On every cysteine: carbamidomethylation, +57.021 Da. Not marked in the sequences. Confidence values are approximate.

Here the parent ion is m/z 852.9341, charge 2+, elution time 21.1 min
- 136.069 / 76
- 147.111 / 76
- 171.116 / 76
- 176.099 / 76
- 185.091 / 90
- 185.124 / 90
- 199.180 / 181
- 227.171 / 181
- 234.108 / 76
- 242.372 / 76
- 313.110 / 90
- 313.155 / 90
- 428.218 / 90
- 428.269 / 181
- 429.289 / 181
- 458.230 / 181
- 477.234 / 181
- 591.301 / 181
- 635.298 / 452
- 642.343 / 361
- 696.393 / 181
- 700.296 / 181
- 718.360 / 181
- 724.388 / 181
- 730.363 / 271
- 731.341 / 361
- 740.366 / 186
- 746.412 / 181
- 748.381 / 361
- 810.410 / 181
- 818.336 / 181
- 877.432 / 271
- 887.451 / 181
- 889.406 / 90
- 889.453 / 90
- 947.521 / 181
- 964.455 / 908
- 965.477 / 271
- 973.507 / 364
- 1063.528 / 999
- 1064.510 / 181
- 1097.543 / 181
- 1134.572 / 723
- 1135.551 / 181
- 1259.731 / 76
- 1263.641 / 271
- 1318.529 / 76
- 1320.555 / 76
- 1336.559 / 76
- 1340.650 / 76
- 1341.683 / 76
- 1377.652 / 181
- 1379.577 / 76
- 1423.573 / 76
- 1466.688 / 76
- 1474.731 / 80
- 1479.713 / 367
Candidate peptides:
1) LLTDQAVSELSASNEK: 99%
Calculated monoisotopic mass: 1703.8578 Da | Precursor mass error: -2.4 ppm | Intensity explained: 49% | Bonds covered: 10 of 15 | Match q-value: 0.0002 | Precursor neutral mass: 1703.854 Da | Residues whose order the peaks leave open: D4-Q5, S11-A12, S13-E15
Peak labels: 147.111 = y1, 199.180 = a2, 227.171 = b2, 477.234 = y4, 635.298 = y6, 642.343 = b6, 724.388 = b7-NH3, 730.363 = y7-H2O, 731.341 = y14-NH3(2+), 748.381 = y7, 877.432 = y8, 964.455 = y9, 1063.528 = y10, 1134.572 = y11, 1377.652 = y13

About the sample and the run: Conditions of this sample: organism: Schwanniomyces etchellsii; strain: CECT 11406; material: yeast cells. Digestion of the proteins employed trypsin. Instrument used: TripleTOF 6600+.